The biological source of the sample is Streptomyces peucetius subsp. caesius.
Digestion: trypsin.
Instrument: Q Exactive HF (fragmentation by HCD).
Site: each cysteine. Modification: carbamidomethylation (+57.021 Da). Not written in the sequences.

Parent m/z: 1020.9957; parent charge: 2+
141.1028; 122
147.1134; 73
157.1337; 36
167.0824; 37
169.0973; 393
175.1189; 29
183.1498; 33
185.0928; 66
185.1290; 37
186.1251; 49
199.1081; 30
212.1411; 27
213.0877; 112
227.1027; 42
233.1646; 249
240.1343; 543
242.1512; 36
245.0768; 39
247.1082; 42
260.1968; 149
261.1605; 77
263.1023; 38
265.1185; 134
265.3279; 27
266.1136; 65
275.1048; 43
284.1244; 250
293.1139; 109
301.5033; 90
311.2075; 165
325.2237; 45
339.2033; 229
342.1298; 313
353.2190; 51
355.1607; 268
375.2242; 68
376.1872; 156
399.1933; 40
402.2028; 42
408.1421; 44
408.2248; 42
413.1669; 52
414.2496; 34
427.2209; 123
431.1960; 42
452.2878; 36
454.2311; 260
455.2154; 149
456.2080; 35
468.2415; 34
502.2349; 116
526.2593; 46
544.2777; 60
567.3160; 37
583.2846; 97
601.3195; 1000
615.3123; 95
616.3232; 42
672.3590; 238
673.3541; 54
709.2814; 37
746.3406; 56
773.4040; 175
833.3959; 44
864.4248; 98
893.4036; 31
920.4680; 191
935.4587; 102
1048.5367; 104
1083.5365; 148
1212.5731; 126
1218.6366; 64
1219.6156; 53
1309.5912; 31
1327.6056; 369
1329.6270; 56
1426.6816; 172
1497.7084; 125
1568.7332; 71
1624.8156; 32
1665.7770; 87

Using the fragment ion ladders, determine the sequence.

The uncharged mass of the precursor at m/z 1020.9957 (2+) is 2039.977 Da.

y ladder as read from the C-terminus, with water plus a proton (19.018) as the base:
y1 147.1134: +128.0956 = K
y2 260.1968: +113.0834 = L/I
y3 375.2242: +115.0274 = D
y5 601.3195: +226.0953 = tentatively E + P, order unknown
y6 672.3590: +71.0395 = A
y7 773.4040: +101.0450 = T
y8 920.4680: +147.0640 = F
y9 1083.5365: +163.0685 = Y
y10 1212.5731: +129.0366 = E
y11 1327.6056: +115.0325 = D
y12 1426.6816: +99.0760 = V
y13 1497.7084: +71.0268 = A
y14 1568.7332: +71.0248 = A
y15 1665.7770: +97.0438 = P
From the last y ion up to MH+: 375.21 = an unread stretch

b series, read from the N-terminus, beginning at a proton (1.007):
b2 261.1605: +260.1532 = tentatively F + L/I, order unknown
b3 376.1872: +115.0267 = D
b5 544.2777: +168.0905 = tentatively A + P, order unknown
b6 615.3123: +71.0346 = A

Partial sequence: [260.1532 Da]DPAAVDEYFTA[226.0953 Da]DLK. L = Leu or Ile.

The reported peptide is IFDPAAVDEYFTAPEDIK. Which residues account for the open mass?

The gap of 260.1532 is IF, calculated 260.152.
The gap of 226.0953 is PE, calculated 226.095.
The whole peptide comes to 2039.973 Da, against 2039.977 measured.

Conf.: 99%
Interpreted peaks: 141.1028 int. PA-CO; 147.1134 y1; 169.0973 int. PA; 185.0928 int. DP-CO; 199.1081 int. PE-CO; 213.0877 int. DP; 227.1027 int. PE; 233.1646 a2; 240.1343 int. PAA; 242.1512 int. AAV; 245.0768 int. DE; 260.1968 y2; 261.1605 b2; 263.1023 int. FD; 265.1185 int. EY-CO; 275.1048 int. EY-H2O; 284.1244 int. DPA; 293.1139 int. EY; 339.2033 int. PAAV; 342.1298 int. PED; 355.1607 int. DPAA; 375.2242 y3; 376.1872 b3; 408.1421 int. DEY; 413.1669 int. APED; 431.1960 int. FDPA; 454.2311 int. PAAVD; 455.2154 int. PEDI; 526.2593 b5-H2O; 544.2777 b5; 601.3195 y5; 615.3123 b6; 672.3590 y6; 773.4040 y7; 833.3959 y15++; 920.4680 y8; 1083.5365 y9; 1212.5731 y10; 1309.5912 y11-H2O; 1327.6056 y11; 1426.6816 y12; 1497.7084 y13; 1568.7332 y14; 1665.7770 y15